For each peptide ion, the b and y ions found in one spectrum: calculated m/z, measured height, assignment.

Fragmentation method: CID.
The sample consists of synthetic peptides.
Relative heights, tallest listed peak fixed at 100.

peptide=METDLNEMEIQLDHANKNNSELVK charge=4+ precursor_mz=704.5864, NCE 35
x 261.0904 i 4 ion b2
x 574.9760 i 1 ion y15+++
x 575.3399 i 2 ion y5
x 617.9902 i 1 ion y16+++
x 627.3335 i 2 ion y11++
x 661.6703 i 3 ion y17+++
x 684.8469 i 2 ion y12++
x 689.3828 i 2 ion y6
x 741.3890 i 4 ion y13++
x 742.6989 i 10 ion y19+++
x 780.3935 i 3 ion y20+++
x 805.4183 i 6 ion y14++
x 818.7358 i 9 ion y21+++
x 819.6934 i 3 ion b21+++
x 852.4184 i 100 ion y22+++
x 861.9603 i 6 ion y15++
x 890.4109 i 2 ion b23+++
x 926.4816 i 6 ion y16++
x 992.0018 i 6 ion y17++
x 1056.5232 i 2 ion y18++
x 1113.5446 i 3 ion y19++

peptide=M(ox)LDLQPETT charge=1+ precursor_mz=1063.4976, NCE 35
x 376.1537 i 18 ion b3
x 447.2086 i 24 ion y4
x 489.2378 i 24 ion b4
x 575.2672 i 10 ion y5
x 617.2963 i 100 ion b5
x 688.3512 i 5 ion y6
x 714.3491 i 2 ion b6
x 803.3781 i 3 ion y7
x 843.3917 i 13 ion b7
x 916.4622 i 3 ion y8
x 944.4393 i 45 ion b8

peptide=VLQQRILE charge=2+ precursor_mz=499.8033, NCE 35
x 148.0604 i 17 ion y1
x 213.1598 i 26 ion b2
x 261.1445 i 51 ion y2
x 313.1927 i 6 ion b5++
x 329.6978 i 3 ion y5++
x 341.2183 i 18 ion b3
x 369.7347 i 42 ion b6++
x 374.2286 i 6 ion y3
x 393.7271 i 82 ion y6++
x 426.2767 i 100 ion b7++
x 450.2691 i 21 ion y7++
x 469.2769 i 16 ion b4
x 530.3297 i 17 ion y4
x 625.3780 i 17 ion b5
x 658.3882 i 44 ion y5
x 738.4621 i 94 ion b6
x 786.4468 i 70 ion y6
x 851.5461 i 68 ion b7
x 899.5309 i 3 ion y7

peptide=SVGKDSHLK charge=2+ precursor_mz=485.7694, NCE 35
x 147.1128 i 6 ion y1
x 187.1077 i 12 ion b2
x 242.6475 i 4 ion y4++
x 244.1292 i 3 ion b3
x 260.1969 i 11 ion y2
x 300.1610 i 2 ion y5++
x 356.1747 i 12 ion b7++
x 364.2085 i 3 ion y6++
x 372.2242 i 4 ion b4
x 392.7192 i 100 ion y7++
x 397.2558 i 3 ion y3
x 412.7167 i 8 ion b8++
x 442.2534 i 15 ion y8++
x 574.2831 i 1 ion b6
x 599.3148 i 28 ion y5
x 711.3420 i 19 ion b7
x 727.4097 i 5 ion y6
x 784.4312 i 65 ion y7
x 824.4261 i 29 ion b8

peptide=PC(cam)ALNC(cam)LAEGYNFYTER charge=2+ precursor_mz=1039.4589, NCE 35
x 329.1278 i 8 ion b3
x 405.2092 i 9 ion y3
x 442.2119 i 11 ion b4
x 556.2548 i 14 ion b5
x 568.2725 i 19 ion y4
x 625.2778 i 2 ion y10++
x 715.3409 i 19 ion y5
x 716.2855 i 11 ion b6
x 761.8352 i 1 ion y12++
x 829.3695 i 49 ion b7
x 875.3987 i 2 ion y14++
x 900.4066 i 10 ion b8
x 910.9172 i 1 ion y15++
x 990.9326 i 2 ion y16++
x 992.4472 i 17 ion y7
x 1029.4492 i 14 ion b9
x 1049.4686 i 92 ion y8
x 1086.4707 i 5 ion b10
x 1178.5112 i 73 ion y9
x 1249.5341 i 100 ion b11
x 1362.6324 i 36 ion y11
x 1363.5769 i 22 ion b12
x 1510.6454 i 9 ion b13
x 1522.6631 i 33 ion y12
x 1636.7061 i 38 ion y13
x 1673.7086 i 6 ion b14
x 1749.7900 i 12 ion y14
x 1820.8273 i 14 ion y15
x 1903.7990 i 3 ion b16

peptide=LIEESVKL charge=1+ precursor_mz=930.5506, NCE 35
x 260.1969 i 4 ion y2
x 356.2180 i 22 ion b3
x 359.2653 i 11 ion y3
x 446.2973 i 42 ion y4
x 485.2606 i 51 ion b4
x 572.2926 i 53 ion b5
x 575.3399 i 58 ion y5
x 671.3610 i 100 ion b6
x 704.3825 i 58 ion y6
x 799.4560 i 53 ion b7
x 817.4666 i 71 ion y7

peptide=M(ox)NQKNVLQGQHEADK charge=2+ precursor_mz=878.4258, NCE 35
x 262.0856 i 3 ion b2
x 333.1768 i 6 ion y3
x 390.1442 i 7 ion b3
x 462.2195 i 7 ion y4
x 518.2391 i 4 ion b4
x 599.2784 i 15 ion y5
x 632.2820 i 3 ion b5
x 683.8573 i 1 ion y12++
x 712.3410 i 12 ion b12++
x 727.3369 i 3 ion y6
x 731.3505 i 14 ion b6
x 747.8866 i 9 ion y13++
x 784.3584 i 33 ion y7
x 805.3730 i 100 ion b14++
x 844.4346 i 7 ion b7
x 912.4170 i 7 ion y8
x 972.4931 i 13 ion b8
x 1025.5011 i 27 ion y9
x 1029.5146 i 3 ion b9
x 1124.5695 i 12 ion y10
x 1157.5731 i 10 ion b10
x 1238.6124 i 35 ion y11
x 1294.6321 i 3 ion b11
x 1366.7074 i 8 ion y12
x 1423.6747 i 2 ion b12
x 1608.8088 i 2 ion y14

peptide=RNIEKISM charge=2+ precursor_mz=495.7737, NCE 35
x 150.0583 i 7 ion y1
x 237.0903 i 54 ion y2
x 271.1513 i 2 ion b2
x 304.1596 i 1 ion y5++
x 321.1901 i 2 ion b5++
x 350.1744 i 8 ion y3
x 377.7321 i 73 ion b6++
x 384.2354 i 13 ion b3
x 417.7231 i 2 ion y7++
x 421.2481 i 74 ion b7++
x 478.2694 i 46 ion y4
x 513.2780 i 39 ion b4
x 607.3120 i 8 ion y5
x 641.3729 i 79 ion b5
x 720.3961 i 2 ion y6
x 754.4570 i 100 ion b6
x 834.4390 i 2 ion y7
x 841.4890 i 5 ion b7

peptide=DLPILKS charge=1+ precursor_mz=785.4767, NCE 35
x 229.1183 i 2 ion b2
x 234.1448 i 3 ion y2
x 326.1711 i 24 ion b3
x 347.2289 i 12 ion y3
x 439.2551 i 78 ion b4
x 552.3392 i 100 ion b5
x 557.3657 i 86 ion y5
x 670.4498 i 70 ion y6
x 680.4341 i 8 ion b6

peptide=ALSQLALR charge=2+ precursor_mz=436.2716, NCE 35
x 175.1190 i 7 ion y1
x 185.1284 i 25 ion b2
x 272.1605 i 6 ion b3
x 288.2030 i 16 ion y2
x 344.2110 i 31 ion y6++
x 359.2401 i 28 ion y3
x 400.2191 i 9 ion b4
x 472.3242 i 22 ion y4
x 513.3031 i 14 ion b5
x 584.3402 i 10 ion b6
x 600.3828 i 11 ion y5
x 687.4148 i 100 ion y6
x 697.4243 i 9 ion b7

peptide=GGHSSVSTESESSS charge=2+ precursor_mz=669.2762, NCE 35
x 280.1139 i 13 ion y3
x 409.1565 i 6 ion y4
x 496.1885 i 23 ion y5
x 525.2416 i 52 ion b6
x 529.7229 i 16 ion b11++
x 573.2389 i 84 ion b12++
x 612.2736 i 29 ion b7
x 616.7549 i 100 ion b13++
x 625.2311 i 26 ion y6
x 640.7655 i 6 ion y13++
x 713.3213 i 10 ion b8
x 726.2788 i 10 ion y7
x 813.3109 i 32 ion y8
x 842.3639 i 58 ion b9
x 912.3793 i 10 ion y9
x 929.3959 i 26 ion b10
x 1058.4385 i 97 ion b11
x 1086.4434 i 3 ion y11
x 1145.4706 i 45 ion b12

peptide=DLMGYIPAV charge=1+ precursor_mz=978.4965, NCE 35
x 399.2602 i 4 ion y4
x 417.1802 i 1 ion b4
x 562.3235 i 21 ion y5
x 580.2435 i 20 ion b5
x 693.3276 i 100 ion b6
x 750.3855 i 1 ion y7
x 790.3804 i 1 ion b7
x 861.4175 i 7 ion b8

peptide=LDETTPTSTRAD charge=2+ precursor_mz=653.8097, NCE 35
x 229.1183 i 3 ion b2
x 358.1609 i 3 ion b3
x 361.1830 i 2 ion y3
x 374.1852 i 2 ion y7++
x 459.2086 i 4 ion b4
x 462.2307 i 4 ion y4
x 539.7542 i 3 ion y10++
x 549.2627 i 4 ion y5
x 551.7724 i 2 ion b10++
x 560.2562 i 17 ion b5
x 587.2910 i 6 ion b11++
x 747.3632 i 100 ion y7
x 758.3567 i 2 ion b7
x 845.3887 i 1 ion b8
x 848.4108 i 16 ion y8
x 946.4364 i 1 ion b9
x 949.4585 i 8 ion y9
x 1078.5011 i 3 ion y10
x 1102.5375 i 2 ion b10